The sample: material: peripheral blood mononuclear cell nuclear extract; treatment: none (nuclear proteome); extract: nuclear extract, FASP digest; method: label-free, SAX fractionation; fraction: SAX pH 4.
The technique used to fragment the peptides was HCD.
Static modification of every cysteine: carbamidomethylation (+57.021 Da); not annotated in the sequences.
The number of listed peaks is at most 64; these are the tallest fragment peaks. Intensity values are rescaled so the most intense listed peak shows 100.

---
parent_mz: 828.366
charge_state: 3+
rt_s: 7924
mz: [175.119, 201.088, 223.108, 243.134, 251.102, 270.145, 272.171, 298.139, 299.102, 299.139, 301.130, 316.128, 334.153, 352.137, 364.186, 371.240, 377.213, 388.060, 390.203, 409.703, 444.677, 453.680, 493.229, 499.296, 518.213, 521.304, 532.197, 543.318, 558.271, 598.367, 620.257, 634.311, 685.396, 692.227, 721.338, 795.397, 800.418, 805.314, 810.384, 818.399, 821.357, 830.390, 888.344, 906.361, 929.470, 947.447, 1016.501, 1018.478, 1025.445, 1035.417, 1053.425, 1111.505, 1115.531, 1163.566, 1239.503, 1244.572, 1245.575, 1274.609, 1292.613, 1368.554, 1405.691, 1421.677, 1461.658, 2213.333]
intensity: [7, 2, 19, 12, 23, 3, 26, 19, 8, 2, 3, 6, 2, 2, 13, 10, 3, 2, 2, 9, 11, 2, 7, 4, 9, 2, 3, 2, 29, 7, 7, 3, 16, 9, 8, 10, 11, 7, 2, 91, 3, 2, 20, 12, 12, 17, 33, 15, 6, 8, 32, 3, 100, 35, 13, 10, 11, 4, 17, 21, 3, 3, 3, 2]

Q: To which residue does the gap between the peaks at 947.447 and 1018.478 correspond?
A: Gap of 71.031 observed, consistent with residue mass 71.037 for alanine (A).

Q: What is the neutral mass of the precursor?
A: The expression (m/z − 1.00728) × 3 evaluates to 2482.076 Da.

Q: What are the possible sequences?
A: HYCACLTFWEPAEPSQETTR (0.99)

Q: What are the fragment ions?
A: 175.119 y1, 201.088 int AE, 298.139 int EPA, 301.130 b2, 316.128 int WE, 334.153 int FW, 377.213 y3, 409.703 y7++, 444.677 b7-H2O++, 453.680 b7++, 518.213 b8-H2O++, 532.197 b4, 558.271 y10++, 620.257 b9++, 634.311 y5, 692.227 b5, 721.338 y6, 805.314 b6, 818.399 y7, 888.344 b7-H2O, 906.361 b7, 947.447 y8, 1018.478 y9, 1035.417 b8-H2O, 1053.425 b8, 1115.531 y10, 1239.503 b9, 1244.572 y11, 1245.575 y11 iso1, 1368.554 b10

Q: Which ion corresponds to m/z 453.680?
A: The peak at m/z 453.680 is the ion b7++, which here means the first 7 residues (HYCACLT), charge 2+.

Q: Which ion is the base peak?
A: At m/z 1115.531: y10, corresponding to the last 10 residues (PAEPSQETTR), charge 1+.